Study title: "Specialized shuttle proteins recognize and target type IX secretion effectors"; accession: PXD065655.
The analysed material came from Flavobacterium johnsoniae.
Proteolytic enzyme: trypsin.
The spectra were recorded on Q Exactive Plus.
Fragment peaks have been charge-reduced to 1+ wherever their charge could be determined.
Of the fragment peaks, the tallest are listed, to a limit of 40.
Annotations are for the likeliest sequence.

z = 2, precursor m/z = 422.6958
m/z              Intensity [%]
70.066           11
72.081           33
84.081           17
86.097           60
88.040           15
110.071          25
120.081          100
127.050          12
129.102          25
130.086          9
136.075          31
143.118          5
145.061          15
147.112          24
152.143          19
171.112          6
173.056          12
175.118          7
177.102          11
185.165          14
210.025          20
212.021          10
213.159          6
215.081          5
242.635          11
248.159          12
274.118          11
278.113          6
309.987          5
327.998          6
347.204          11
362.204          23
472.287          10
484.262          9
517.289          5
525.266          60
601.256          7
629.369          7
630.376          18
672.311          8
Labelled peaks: {"147.112": "y1", "248.159": "y2", "362.204": "y3", "525.266": "y4", "173.056": "b2", "129.102": "y1-H2O", "130.086": "y1-NH3", "88.040": "a1", "145.061": "a2", "278.113": "int(YN)", "84.081": "K-NH3 immonium", "120.081": "F immonium", "136.075": "Y immonium"}
Sequence: DGFYNTK
Est. probability: 0.99
Modified residues: none; Molecular formula: C38H53N9O13; Intensity explained: 50%; Backbone bonds with an ion: 5 of 6; Precursor neutral mass: 843.377 Da; Order not fixed by the main ion series: D1-G2